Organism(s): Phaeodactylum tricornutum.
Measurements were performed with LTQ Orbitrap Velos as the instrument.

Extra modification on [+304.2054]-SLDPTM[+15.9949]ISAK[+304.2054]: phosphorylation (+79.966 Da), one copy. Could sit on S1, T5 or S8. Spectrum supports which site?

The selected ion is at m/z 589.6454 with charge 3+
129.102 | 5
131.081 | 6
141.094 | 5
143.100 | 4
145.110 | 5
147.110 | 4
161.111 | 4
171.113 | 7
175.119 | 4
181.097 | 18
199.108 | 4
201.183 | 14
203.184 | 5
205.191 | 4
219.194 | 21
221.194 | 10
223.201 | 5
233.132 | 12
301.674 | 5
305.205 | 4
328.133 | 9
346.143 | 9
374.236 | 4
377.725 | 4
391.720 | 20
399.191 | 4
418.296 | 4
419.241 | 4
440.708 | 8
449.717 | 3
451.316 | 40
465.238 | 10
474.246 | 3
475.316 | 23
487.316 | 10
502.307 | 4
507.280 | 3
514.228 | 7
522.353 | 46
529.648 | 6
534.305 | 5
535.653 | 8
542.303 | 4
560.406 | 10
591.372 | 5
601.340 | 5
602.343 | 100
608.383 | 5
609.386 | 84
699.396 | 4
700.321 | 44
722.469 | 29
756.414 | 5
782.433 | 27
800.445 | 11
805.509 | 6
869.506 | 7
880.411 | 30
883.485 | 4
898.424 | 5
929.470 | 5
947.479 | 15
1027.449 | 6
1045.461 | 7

The modification resides on S1; written in full, [+304.2054]-S[+79.9663]LDPTM[+15.9949]ISAK[+304.2054]. y7^2 at 534.305 and b3 at 700.321: consistent with S1, not with T5. Ion(s) y3 at 609.386, b3 at 700.321 and y4 at 722.469: match for S1, no match for S8.

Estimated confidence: 0.99
Peak identities: 171.113: int(PT-CO), 181.097: int(PT-H2O), 199.108: int(PT), 328.133: int(PTM[+15.9949]-H2O), 346.143: int(PTM[+15.9949]), 451.316: y1, 487.316: b2-H3PO4, 502.307: y7-CH4SO^2, 522.353: y2, 534.305: y7^2, 591.372: y3-H2O, 602.343: b3-H3PO4, 609.386: y3, 699.396: b4-H3PO4, 700.321: b3, 722.469: y4, 800.445: b5-H3PO4, 805.509: y5-CH4SO, 869.506: y5, 880.411: b5-H2O, 898.424: b5, 947.479: b6-H3PO4, 1027.449: b6-H2O, 1045.461: b6